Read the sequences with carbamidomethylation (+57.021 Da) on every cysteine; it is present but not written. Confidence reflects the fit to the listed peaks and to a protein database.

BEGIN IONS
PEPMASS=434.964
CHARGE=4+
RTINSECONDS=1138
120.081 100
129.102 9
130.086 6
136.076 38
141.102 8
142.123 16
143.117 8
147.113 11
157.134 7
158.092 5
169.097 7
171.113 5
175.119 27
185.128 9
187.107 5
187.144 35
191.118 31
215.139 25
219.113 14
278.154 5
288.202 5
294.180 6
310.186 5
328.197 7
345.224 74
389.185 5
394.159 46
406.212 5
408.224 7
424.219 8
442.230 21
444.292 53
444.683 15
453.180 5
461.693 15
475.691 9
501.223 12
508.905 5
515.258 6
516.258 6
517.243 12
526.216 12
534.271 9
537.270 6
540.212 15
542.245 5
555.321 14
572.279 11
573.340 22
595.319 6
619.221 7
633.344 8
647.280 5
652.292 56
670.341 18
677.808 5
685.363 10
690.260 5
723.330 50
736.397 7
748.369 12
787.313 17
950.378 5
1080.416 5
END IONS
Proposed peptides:
1) ITPAHDHNDYEVGIR | confident
Mods: none
Calculated mass: 1735.8278 Da
Share of listed intensity explained: 34%
Taxon: Nezara viridula
Observed mass: 1735.827 Da
Assigned peaks:
- 345.22: y(3)+
- 444.29: y(4)+
- 136.08: Y immonium
- 187.14: a(2)+
- 175.12: y(1)+
- 215.14: b(2)+
- 573.34: y(5)+
- 555.32: y(5)-H2O+
- 501.22: b(9)++
- 736.40: y(6)+
- 328.20: y(3)-NH3+
- 294.18: b(3)-H2O+
- 158.09: y(1)-NH3+
- 647.28: b(11)++
- 677.81: y(11)++
- 288.20: y(2)+
Likely co-fragmented peptide: KPDTIDVQQMK [z=3] - y(1)+ 147.11, y(2)+ 278.15, y(3)+ 406.21, b(4)+ 442.23, y(4)+ 534.27, b(6)+ 670.34, y(6)+ 748.37

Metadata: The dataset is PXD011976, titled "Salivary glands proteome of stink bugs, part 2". The biological source of the sample is Nezara viridula. Experimental condition: material: salivary glands; sex and stage: mature female; extract: soluble protein extract, trypsin digest. The protease here was trypsin. Instrument = Q Exactive Plus.